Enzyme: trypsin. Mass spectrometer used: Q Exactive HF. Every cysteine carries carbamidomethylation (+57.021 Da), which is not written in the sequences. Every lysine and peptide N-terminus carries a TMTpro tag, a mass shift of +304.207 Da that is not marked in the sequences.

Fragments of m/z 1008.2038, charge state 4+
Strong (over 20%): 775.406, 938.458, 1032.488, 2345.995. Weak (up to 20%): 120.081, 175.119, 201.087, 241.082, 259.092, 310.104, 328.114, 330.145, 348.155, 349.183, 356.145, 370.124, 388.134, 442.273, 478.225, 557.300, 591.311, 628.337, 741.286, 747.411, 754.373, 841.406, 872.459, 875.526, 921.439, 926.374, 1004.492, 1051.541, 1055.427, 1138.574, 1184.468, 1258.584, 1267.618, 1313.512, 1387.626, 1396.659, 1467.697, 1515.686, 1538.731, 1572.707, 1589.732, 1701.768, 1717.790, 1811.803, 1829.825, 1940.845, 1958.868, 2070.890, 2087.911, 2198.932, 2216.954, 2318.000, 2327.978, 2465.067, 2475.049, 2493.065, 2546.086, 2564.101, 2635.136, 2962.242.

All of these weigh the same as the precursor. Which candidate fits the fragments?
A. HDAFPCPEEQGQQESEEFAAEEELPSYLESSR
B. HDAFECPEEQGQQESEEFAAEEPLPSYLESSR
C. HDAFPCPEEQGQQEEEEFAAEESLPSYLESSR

C, i.e. HDAFPCPEEQGQQEEEEFAAEESLPSYLESSR.

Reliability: 0.99
Fragment matches:
y1	175.119
y3	349.183
y4	478.225
y5	591.311
y6	754.373
y7	841.406
y8	938.458
y9	1051.541
y10	1138.574
y11	1267.618
y12	1396.659
y13	1467.697
y14	1538.731
b1	442.273
b2	557.300
b3	628.337
b4	775.406
b5	872.459
b6	1032.488
b8	1258.584
b9	1387.626
b10	1515.686
b11	1572.707
y8-NH3	921.439
b13-NH3	1811.803
b14-NH3	1940.845
b16-NH3	2198.932
b17-NH3	2327.978
b18-NH3	2475.049
b19-NH3	2546.086
b23-NH3	2962.242
a4	747.411
a6	1004.492
internal AE	201.087
internal EE-H2O	241.082
internal EE	259.092
internal EFA-H2O	330.145
internal EFA	348.155
internal PEE	356.145
internal EEE-H2O	370.124
internal EEE	388.134
internal PCPEEQ	741.286
imm. F	120.081